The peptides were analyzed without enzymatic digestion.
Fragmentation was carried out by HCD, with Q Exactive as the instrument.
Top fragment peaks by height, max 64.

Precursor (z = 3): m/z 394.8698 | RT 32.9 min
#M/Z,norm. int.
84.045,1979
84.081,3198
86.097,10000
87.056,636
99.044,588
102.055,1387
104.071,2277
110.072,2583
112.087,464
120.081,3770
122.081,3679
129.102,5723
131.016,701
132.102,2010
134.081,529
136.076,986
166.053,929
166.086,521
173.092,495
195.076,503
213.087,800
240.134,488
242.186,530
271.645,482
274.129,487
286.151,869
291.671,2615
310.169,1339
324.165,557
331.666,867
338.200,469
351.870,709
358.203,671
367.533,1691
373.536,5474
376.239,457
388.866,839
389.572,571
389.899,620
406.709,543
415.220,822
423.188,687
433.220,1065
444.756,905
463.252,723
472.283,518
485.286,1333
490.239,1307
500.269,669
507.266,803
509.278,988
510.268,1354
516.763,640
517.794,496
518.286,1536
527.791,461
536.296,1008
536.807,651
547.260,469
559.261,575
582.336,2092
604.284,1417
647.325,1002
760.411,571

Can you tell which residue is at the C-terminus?
Methionine, M.

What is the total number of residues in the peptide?
9 residues.

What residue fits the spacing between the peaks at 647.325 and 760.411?
The gap equals 113.086 and corresponds to leucine or isoleucine (L/I), which has a residue mass of 113.084.

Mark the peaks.
- a1, 84.045
- imm(K-NH3), 84.081
- imm(L/I), 86.097
- imm(E), 102.055
- imm(H), 110.072
- imm(R-NH3), 112.087
- y1, 166.053
- a2, 213.087
- b5++, 324.165
- prec-CH4SO+++, 373.536
- prec-H2O+++, 388.866
- y6-NH3++, 406.709
- y6++, 415.220
- y3, 423.188
- b7++, 444.756
- y7-NH3++, 463.252
- b8-H2O++, 500.269
- b8++, 509.278
- b4, 510.268
- internal EIRH, 536.296
- b5, 647.325
- b6, 760.411

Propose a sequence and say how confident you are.
(-17.03)-QEIRHLKEM(+15.99)
Certainty: 0.99
Other candidates: -